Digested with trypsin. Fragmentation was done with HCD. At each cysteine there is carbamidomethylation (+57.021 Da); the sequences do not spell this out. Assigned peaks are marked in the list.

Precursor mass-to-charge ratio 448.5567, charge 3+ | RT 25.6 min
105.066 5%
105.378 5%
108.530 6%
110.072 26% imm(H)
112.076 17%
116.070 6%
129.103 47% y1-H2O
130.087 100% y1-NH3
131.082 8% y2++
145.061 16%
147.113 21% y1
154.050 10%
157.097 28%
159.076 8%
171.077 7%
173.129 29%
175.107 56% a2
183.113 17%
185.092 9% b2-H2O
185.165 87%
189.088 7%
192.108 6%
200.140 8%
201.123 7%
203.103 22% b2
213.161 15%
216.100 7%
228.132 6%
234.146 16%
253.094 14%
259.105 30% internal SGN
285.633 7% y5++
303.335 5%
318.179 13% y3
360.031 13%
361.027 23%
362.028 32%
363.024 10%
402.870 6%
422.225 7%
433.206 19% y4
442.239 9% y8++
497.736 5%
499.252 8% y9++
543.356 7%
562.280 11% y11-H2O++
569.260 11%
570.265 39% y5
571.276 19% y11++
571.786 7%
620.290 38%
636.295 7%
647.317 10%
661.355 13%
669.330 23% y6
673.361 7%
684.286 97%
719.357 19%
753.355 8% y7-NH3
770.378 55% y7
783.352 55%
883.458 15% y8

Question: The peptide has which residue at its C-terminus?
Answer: Lysine, K.

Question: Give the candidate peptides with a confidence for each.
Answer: TTSGNLTVHDGNK
Assignment confidence: very high

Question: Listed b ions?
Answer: b2.

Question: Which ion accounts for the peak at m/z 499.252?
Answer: At m/z 499.252 the ion is y9++, which denotes the last 9 residues (NLTVHDGNK), charge 2+.